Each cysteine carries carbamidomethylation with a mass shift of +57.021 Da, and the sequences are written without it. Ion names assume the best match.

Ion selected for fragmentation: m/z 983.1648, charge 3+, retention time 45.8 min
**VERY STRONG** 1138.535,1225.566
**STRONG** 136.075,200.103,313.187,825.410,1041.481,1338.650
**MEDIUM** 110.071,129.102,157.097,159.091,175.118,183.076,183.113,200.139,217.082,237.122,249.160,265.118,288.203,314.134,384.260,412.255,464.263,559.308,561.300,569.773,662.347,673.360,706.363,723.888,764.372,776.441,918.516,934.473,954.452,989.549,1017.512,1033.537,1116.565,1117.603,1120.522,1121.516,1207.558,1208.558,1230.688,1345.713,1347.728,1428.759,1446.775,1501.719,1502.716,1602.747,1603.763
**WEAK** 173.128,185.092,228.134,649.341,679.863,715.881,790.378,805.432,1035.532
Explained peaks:
y1: 175.118
y2: 288.203
y5: 561.300
y6: 662.347
y7: 825.410
y8: 954.452
y9: 1041.481
y10: 1138.535
y10^2: 569.773
y11: 1225.566
y12: 1338.650
y13: 1501.719
y14: 1602.747
b2: 200.103
b3: 313.187
b4: 412.255
b8: 776.441
b10: 989.549
b11: 1117.603
b11^2: 559.308
b12: 1230.688
b13: 1345.713
b13^2: 673.360
b14: 1446.775
b14^2: 723.888
y10-18: 1120.522
y10-17: 1121.516
y11-18: 1207.558
y11-17: 1208.558
b2-17: 183.076
b14-18: 1428.759
a4: 384.260
internal VG-28: 129.102
internal VG: 157.097
internal SP: 185.092
internal DT: 217.082
internal GIG: 228.134
internal TY-28: 237.122
internal TY: 265.118
internal PSE: 314.134
imm H: 110.071
imm Y: 136.075
y13 M+1: 1502.716
y14 M+1: 1603.763
Candidates:
1. AQLVGIGHVNQLDTYLSPSEYTGSELR, probability 0.99
Calculated mass: 2946.4723 Da | Matched intensity: 83% | Measured neutral mass: 2946.473 Da

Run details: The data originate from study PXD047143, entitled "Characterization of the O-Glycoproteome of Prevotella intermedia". Derived from Prevotella intermedia ATCC 25611 = DSM 20706. Protein cleavage by trypsin. Acquisition was done on Orbitrap Fusion Lumos.